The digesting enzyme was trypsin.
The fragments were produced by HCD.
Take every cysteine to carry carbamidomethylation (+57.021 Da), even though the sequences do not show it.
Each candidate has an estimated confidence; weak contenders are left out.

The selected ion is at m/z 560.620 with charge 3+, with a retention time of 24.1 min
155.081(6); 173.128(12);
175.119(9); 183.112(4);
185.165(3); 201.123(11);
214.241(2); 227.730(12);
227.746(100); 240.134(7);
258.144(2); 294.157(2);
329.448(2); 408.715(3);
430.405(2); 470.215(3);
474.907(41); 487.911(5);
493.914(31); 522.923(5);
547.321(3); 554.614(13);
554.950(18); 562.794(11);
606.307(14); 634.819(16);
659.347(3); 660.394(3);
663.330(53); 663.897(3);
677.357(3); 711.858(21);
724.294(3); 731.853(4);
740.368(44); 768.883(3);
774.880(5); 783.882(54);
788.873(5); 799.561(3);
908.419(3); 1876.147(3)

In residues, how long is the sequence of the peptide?
Its length is 17 residues.

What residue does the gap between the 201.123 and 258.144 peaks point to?
The gap is 57.021, which matches glycine (G), residue mass 57.021.

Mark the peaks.
175.119 (y1); 677.357 (y6); 562.794 (y10++); 606.307 (y11++); 634.819 (y12++); 663.330 (y13++); 711.858 (y14++); 474.907 (y14+++); 740.368 (y15++); 493.914 (y15+++); 783.882 (y16++); 522.923 (y16+++); 201.123 (b2); 258.144 (b3); 659.347 (y6-H2O); 408.715 (y7-NH3++); 731.853 (y15-NH3++); 774.880 (y16-H2O++); 183.112 (b2-H2O); 240.134 (b3-H2O); 173.128 (a2); 554.614 (prec-H2O+++); 155.081 (int. GP); 554.950 (prec-H2O+++ iso1)

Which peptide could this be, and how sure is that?
LSGPGGSGSFRSQSLSR - 99%